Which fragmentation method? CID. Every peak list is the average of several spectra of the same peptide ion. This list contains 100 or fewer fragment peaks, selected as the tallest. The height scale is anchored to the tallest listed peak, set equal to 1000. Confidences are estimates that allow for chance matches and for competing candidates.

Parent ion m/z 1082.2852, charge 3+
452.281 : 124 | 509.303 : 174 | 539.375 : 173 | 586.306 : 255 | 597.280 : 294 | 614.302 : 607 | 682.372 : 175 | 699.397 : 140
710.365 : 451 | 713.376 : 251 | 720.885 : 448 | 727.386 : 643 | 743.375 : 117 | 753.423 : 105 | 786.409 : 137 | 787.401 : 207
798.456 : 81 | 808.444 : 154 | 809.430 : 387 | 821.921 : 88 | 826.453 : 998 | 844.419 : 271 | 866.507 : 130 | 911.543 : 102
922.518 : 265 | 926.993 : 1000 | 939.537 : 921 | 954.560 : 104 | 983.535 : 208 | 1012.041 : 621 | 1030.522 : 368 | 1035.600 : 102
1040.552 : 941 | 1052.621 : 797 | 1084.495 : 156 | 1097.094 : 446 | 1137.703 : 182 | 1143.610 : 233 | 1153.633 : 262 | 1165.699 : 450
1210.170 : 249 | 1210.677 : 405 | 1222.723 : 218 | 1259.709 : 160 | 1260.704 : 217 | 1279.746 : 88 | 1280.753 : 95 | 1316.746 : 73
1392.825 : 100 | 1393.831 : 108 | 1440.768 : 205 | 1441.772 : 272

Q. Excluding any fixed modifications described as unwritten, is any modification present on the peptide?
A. None to report.

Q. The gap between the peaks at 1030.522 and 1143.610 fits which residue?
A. A gap of 113.088 fits leucine or isoleucine (L/I), residue mass 113.084.

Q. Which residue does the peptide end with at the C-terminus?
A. Lysine [K].

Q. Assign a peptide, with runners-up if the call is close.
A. SGIENLLVLLIGGIPIAMPTVLSVTMAIGSHK (confident, 99%)

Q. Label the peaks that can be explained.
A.
a6 586.306
b6-NH3 597.280
b6 614.302
a7 699.397
b7-NH3 710.365
y14 2+ 720.885
b7 727.386
y7 743.375
y15 2+ 786.409
a8 798.456
b8-H2O 808.444
b8-NH3 809.430
y16 2+ 821.921
b8 826.453
y8 844.419
a9 911.543
b9-NH3 922.518
y18 2+ 926.993
b9 939.537
y19 2+ 983.535
y20 2+ 1012.041
y10 1030.522
b10-NH3 1035.600
y21 2+ 1040.552
b10 1052.621
y22 2+ 1097.094
a11 1137.703
y11 1143.610
y23 2+ 1153.633
b11 1165.699
y24 2+ 1210.170
y24 2+ M+1 1210.677
b12 1222.723
y25 2+ 1259.709
b13 1279.746
b13 M+1 1280.753
b14 1392.825
b14 M+1 1393.831
y14 1440.768
y14 M+1 1441.772

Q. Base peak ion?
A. The peak at m/z 926.993 is the ion y18 2+, which here means the last 18 residues (PIAMPTVLSVTMAIGSHK), charge 2+.

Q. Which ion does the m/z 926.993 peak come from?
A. The ion observed at m/z 926.993 is y18 2+. It represents the last 18 residues (PIAMPTVLSVTMAIGSHK), charge 2+.